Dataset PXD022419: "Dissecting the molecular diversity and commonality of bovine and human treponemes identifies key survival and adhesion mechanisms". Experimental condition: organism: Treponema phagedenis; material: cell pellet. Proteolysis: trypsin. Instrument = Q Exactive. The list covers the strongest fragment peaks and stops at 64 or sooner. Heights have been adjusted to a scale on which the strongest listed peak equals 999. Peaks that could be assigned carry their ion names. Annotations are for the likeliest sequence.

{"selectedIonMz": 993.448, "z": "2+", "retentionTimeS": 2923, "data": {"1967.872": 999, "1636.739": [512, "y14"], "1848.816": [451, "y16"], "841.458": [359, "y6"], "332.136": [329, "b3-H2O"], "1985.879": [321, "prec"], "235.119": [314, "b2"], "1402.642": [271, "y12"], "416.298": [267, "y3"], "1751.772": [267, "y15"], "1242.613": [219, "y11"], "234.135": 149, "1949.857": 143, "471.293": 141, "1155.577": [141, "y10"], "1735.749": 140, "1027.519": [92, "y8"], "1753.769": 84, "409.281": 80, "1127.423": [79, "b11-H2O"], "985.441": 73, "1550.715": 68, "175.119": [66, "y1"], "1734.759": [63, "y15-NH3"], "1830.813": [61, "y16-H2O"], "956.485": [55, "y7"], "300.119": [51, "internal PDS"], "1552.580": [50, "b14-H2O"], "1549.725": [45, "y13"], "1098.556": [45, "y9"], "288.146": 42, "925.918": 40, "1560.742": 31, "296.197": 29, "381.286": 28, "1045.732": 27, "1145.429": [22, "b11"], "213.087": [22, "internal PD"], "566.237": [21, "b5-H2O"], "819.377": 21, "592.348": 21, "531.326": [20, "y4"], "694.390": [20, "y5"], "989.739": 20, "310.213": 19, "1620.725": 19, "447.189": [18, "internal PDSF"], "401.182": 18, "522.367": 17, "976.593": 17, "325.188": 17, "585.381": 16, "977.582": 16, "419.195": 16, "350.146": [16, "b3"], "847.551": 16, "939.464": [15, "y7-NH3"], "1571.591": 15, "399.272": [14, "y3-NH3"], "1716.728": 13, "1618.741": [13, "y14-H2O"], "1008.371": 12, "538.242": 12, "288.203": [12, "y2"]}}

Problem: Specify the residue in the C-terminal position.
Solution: R, arginine.

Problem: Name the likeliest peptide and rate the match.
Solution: HPDSFC[Carbamidomethyl]SGAADFYDKLR (high, 99%)

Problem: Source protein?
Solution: Flavodoxin (FUT82_06030, A0A0B7GVF8, Treponema phagedenis), residues 91 to 107; number of other genes with the same peptide: 1.

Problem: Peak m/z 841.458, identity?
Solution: The ion y6 accounts for m/z 841.458: the last 6 residues (FYDKLR), charge 1+.

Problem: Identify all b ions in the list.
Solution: b2, b3 and b11.